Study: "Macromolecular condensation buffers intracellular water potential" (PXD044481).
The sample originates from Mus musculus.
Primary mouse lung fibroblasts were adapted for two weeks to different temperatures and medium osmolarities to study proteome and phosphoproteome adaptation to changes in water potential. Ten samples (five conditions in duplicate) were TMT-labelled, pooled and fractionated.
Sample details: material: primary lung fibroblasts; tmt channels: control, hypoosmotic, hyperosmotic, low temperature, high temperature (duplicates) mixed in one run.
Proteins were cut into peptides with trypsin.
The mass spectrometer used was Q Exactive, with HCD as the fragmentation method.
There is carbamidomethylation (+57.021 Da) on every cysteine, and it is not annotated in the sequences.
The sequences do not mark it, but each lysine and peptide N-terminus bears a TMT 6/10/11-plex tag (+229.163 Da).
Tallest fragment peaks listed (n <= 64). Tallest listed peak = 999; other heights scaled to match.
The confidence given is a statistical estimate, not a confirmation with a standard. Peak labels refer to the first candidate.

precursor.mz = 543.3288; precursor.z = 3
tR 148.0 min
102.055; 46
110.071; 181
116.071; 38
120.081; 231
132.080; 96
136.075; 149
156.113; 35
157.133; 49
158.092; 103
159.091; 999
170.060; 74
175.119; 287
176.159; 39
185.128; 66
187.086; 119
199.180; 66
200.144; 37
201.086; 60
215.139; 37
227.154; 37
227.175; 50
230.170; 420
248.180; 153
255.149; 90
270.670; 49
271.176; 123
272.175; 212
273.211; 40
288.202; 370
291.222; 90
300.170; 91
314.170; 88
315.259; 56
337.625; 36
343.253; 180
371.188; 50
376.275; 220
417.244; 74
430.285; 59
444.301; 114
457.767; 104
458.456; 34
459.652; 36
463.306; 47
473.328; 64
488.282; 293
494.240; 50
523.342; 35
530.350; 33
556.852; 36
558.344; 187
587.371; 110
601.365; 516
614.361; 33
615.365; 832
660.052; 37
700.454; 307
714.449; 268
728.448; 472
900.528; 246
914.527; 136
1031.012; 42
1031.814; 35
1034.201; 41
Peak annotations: {"159.091": "W immonium", "615.365": "b4", "601.365": "y5", "728.448": "b5", "230.170": "intact tag", "288.202": "y2", "700.454": "a5", "488.282": "y4", "175.119": "y1", "714.449": "y6", "900.528": "y7", "272.175": "internal IW-CO", "558.344": "b3", "343.253": "b1", "914.527": "b6", "271.176": "y2-NH3", "444.301": "b2", "587.371": "a4", "158.092": "y1-NH3", "300.170": "internal IW", "314.170": "internal LAE", "417.244": "y3", "185.128": "internal LA", "199.180": "internal IL-CO", "201.086": "internal AE", "315.259": "a1", "227.175": "internal IL", "157.133": "internal LA-CO", "102.055": "E immonium", "530.350": "a3"}
Match: LTNGIWILAELR - 99%
PTMs: only the fixed ones; Formula: C73[13C]4H127N18[15N]O19; Error: -0.9 ppm; Intensity explained: 74%; Backbone bonds with an ion: 11 of 11; From protein: AP-2 complex subunit beta (Ap2b1, Q9DBG3); Position in protein: 893-904; Neutral mass: 1626.965 Da